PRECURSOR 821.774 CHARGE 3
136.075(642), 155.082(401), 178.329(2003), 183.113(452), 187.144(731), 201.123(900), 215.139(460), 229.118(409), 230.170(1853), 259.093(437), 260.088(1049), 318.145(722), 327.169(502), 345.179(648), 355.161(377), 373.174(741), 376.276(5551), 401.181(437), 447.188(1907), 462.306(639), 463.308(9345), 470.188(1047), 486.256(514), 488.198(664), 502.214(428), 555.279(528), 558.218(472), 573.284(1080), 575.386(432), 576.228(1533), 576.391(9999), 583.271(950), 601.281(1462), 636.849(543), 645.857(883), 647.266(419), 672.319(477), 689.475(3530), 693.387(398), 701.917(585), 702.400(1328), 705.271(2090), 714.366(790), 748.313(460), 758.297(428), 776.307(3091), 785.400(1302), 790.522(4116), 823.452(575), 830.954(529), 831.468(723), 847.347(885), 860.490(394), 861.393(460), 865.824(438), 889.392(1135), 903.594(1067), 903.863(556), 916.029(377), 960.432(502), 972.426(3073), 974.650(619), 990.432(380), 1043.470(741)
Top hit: EVSDGIIAPGYEEEALTILSK(+229.16) [secure, 98%]
Mods: a TMT 6/10/11-plex tag on K21
Calculated mass: 2462.2995 Da
Bonds covered: 11 of 20
Neutral mass: 2462.300 Da
Residues whose order the peaks leave open: E1-V2, S3-G5, P9-E14, A15-L16
Peak annotations:
136.075(642) (immonium Y), 155.082(401) (PG internal), 178.329(2003) (?), 183.113(452) (?), 187.144(731) (LT-CO internal), 201.123(900) (a(2)+), 215.139(460) (LT internal), 229.118(409) (b(2)+), 230.170(1853) (tag ion), 259.093(437) (EE internal), 260.088(1049) (SDG internal), 318.145(722) (PGY internal), 327.169(502) (?), 345.179(648) (?), 355.161(377) (?), 373.174(741) (SDGI internal), 376.276(5551) (y(1)+), 401.181(437) (?), 447.188(1907) (PGYE internal), 462.306(639) (?), 463.308(9345) (y(2)+), 470.188(1047) (b(5)-H2O+), 486.256(514) (?), 488.198(664) (b(5)+), 502.214(428) (?), 555.279(528) (?), 558.218(472) (?), 573.284(1080) (a(6)+), 575.386(432) (?), 576.228(1533) (PGYEE internal), 576.391(9999) (y(3)+), 583.271(950) (b(6)-H2O+), 601.281(1462) (b(6)+), 636.849(543) (?), 645.857(883) (?), 647.266(419) (?), 672.319(477) (?), 689.475(3530) (y(4)+), 693.387(398) (?), 701.917(585) (?), 702.400(1328) (?), 705.271(2090) (PGYEEE internal), 714.366(790) (b(7)+), 748.313(460) (?), 758.297(428) (?), 776.307(3091) (?), 785.400(1302) (b(8)+), 790.522(4116) (y(5)+), 823.452(575) (?), 830.954(529) (y(13)-H2O++), 831.468(723) (?), 847.347(885) (?), 860.490(394) (?), 861.393(460) (?), 865.824(438) (?), 889.392(1135) (?), 903.594(1067) (?), 903.863(556) (?), 916.029(377) (?), 960.432(502) (?), 972.426(3073) (?), 974.650(619) (y(7)+), 990.432(380) (?), 1043.470(741) (?)

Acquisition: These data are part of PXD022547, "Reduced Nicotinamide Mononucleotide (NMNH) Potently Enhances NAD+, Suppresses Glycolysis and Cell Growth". Taxonomy: Homo sapiens. Recorded for this sample: material: cultured cells. The sample was digested using trypsin. Instrument = Orbitrap Fusion Lumos; fragmentation = HCD.